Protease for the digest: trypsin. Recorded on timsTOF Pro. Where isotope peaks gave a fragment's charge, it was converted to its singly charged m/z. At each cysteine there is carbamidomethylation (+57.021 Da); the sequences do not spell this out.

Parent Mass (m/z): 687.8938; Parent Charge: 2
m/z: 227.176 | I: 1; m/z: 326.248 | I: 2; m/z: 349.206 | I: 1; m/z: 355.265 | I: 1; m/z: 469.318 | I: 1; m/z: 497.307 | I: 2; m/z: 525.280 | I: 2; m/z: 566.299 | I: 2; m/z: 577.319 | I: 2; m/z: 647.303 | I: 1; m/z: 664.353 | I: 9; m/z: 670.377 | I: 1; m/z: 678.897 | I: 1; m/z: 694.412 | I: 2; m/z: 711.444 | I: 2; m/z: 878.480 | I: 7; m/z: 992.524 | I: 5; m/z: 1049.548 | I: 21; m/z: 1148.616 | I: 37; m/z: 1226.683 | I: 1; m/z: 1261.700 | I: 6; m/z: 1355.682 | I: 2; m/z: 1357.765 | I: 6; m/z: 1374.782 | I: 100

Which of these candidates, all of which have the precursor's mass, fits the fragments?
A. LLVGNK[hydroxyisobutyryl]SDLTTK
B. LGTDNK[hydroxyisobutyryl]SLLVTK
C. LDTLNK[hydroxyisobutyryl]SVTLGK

A, which is LLVGNK[hydroxyisobutyryl]SDLTTK.

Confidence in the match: 90%
Annotation: 1374.782 prec | 1148.616 y10 | 1049.548 y9 | 664.353 y6 | 878.480 y7 | 1261.700 y11 | 992.524 y8 | 566.299 y10-NH3++ | 694.412 b6-NH3 | 525.280 y9++ | 577.319 y5 | 497.307 b5 | 711.444 b6 | 326.248 b3 | 227.176 b2 | 678.897 prec-H2O++ | 349.206 y3